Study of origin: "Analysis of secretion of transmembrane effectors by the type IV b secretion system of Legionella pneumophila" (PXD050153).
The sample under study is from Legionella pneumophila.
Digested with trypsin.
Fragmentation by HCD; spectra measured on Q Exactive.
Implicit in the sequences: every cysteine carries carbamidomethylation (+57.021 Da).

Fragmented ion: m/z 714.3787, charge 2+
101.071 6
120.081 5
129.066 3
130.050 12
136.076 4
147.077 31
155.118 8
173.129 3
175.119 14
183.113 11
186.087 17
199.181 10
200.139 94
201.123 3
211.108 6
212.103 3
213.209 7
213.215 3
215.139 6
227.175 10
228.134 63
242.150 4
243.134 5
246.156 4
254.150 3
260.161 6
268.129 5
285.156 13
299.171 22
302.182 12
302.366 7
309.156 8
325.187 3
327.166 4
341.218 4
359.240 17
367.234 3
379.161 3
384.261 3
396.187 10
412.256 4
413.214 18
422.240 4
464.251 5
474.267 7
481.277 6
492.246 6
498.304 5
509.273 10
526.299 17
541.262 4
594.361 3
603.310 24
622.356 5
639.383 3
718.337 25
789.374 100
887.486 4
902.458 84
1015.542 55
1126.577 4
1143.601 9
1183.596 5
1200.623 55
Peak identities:
  175.119 y1 +R
  246.156 y2 +A
  359.240 y3 +L
  474.267 y4 +D
  603.310 y5 +E
  718.337 y6 +D
  789.374 y7 +A
  902.458 y8 +I
  1015.542 y9 +L
  1143.601 y10 +Q
  1200.623 y11 +G
  228.134 b2 +NL
  285.156 b3 +G
  413.214 b4 +Q
  526.299 b5 +L
  639.383 b6 +I
  1126.577 y10-17
  1183.596 y11-17
  211.108 b2-17
  268.129 b3-17
  396.187 b4-17
  509.273 b5-17
  622.356 b6-17
  200.139 a2
  498.304 a5
  186.087 internal-GQ
  199.181 internal-LI-28
  227.175 internal-LI
  242.150 internal-QL
  299.171 internal-LGQ
  412.256 internal-LGQL
  101.071 Q immonium
Hits: {"NLGQLIADEDLAR": "99%"}
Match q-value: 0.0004
Source protein: ATP-dependent protease ATPase subunit HslU (hslU, Q5ZXU0)
Residues: 426-438
Organism: Legionella pneumophila
Neutral mass: 1426.743 Da